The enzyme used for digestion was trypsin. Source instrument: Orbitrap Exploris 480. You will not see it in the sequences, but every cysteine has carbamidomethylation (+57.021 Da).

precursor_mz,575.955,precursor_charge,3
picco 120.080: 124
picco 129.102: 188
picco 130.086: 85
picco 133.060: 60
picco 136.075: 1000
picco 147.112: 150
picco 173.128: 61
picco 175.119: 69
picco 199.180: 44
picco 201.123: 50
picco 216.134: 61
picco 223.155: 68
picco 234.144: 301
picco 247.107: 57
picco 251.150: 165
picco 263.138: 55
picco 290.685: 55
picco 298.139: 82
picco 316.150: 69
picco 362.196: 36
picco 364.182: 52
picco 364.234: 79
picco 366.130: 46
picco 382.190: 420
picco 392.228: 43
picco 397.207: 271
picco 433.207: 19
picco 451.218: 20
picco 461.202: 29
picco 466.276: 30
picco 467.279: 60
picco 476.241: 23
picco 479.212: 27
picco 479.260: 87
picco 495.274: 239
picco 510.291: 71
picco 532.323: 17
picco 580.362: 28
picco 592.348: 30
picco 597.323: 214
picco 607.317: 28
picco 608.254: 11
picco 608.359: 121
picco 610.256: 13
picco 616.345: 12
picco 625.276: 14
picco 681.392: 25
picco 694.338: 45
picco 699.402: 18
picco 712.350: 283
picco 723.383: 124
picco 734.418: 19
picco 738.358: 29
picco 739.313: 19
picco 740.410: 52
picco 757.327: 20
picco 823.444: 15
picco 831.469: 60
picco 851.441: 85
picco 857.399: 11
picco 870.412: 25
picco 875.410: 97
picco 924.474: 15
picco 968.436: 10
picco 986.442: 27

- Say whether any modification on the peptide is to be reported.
  Modifications to report: none.

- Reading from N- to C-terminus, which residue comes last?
  K, that is, lysine.

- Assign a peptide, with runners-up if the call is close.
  {"MLHLIDQYDSLYSK": "secure"}

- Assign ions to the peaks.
  129.10 is y1-18 | 130.09 is y1-17 | 136.08 is imm(Y) | 147.11 is y1 | 173.13 is int(SL-28) | 201.12 is int(SL) | 216.13 is y2-18 | 223.16 is int(LH-28) | 234.14 is y2 | 251.15 is int(LH) | 298.14 is int(DSL-18) | 316.15 is int(DSL) | 362.20 is b6^2 | 364.18 is b3-18 | 364.23 is int(LHL) | 366.13 is int(YDS) | 382.19 is b3 | 397.21 is y3 | 451.22 is int(SLYS) | 467.28 is a4 | 479.21 is int(YDSL) | 479.26 is int(HLID) | 495.27 is b4 | 510.29 is y4 | 580.36 is a5 | 597.32 is y5 | 608.36 is b5 | 694.34 is y6-18 | 712.35 is y6 | 723.38 is b6 | 823.44 is a7 | 851.44 is b7 | 857.40 is y7-18 | 875.41 is y7 | 986.44 is y8-17

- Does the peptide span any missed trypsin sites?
  None.

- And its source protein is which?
  Volume-regulated anion channel subunit LRRC8E (LRRC8E, Q6NSJ5, Homo sapiens), residues 366 to 379; number of other genes with the same peptide: 1.

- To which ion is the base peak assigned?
  The signal at m/z 136.075 is annotated imm(Y): the immonium ion of tyrosine.